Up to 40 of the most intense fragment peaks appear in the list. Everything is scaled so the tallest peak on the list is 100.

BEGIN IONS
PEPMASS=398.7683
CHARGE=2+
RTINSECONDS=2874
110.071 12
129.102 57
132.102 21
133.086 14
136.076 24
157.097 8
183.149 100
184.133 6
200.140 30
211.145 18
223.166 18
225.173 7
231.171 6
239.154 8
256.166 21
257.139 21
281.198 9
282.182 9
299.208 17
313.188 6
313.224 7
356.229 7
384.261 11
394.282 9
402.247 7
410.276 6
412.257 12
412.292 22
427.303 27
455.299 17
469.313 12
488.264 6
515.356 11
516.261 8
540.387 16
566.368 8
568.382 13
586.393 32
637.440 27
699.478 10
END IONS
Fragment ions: 132.10: y1 +L | 231.17: y2 +V | 515.36: y5 +KVG | 586.39: y6 +A | 699.48: y7 +I | 211.15: b2 +PI | 282.18: b3 +A | 410.28: b4 +K | 566.37: b6 +VG | 183.15: a2 | 256.17: internal VGV | 299.21: internal AKV | 313.22: internal IAK | 356.23: internal AKVG | 384.26: internal KVGV | 412.29: internal IAKV
Assignment: PIAKVGVL
Confidence: confident, 99%
Runners-up: none
Monoisotopic mass: 795.5218 Da
Precursor mass error: +0.3 ppm
Explained intensity: 45%
Bonds covered: 6 of 7
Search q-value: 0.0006
Source protein: LIM domain and actin-binding protein 1 (LIMA1, Q9UHB6)
Position in protein: 497-504
Organism: Homo sapiens
Residues the ladder does not order: V5-G6

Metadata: The biological material was derived from Homo sapiens. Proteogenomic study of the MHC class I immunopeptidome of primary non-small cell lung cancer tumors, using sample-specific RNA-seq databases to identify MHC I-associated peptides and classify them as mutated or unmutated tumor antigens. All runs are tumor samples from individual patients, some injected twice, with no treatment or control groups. Experimental condition: material: lung tumor tissue; clinical group: non-small cell lung carcinoma; extract: MHC class I immunoprecipitation (W6/32), eluted peptides. Which protease was used? None; the peptides were measured undigested. The mass spectrometer was orbitrap.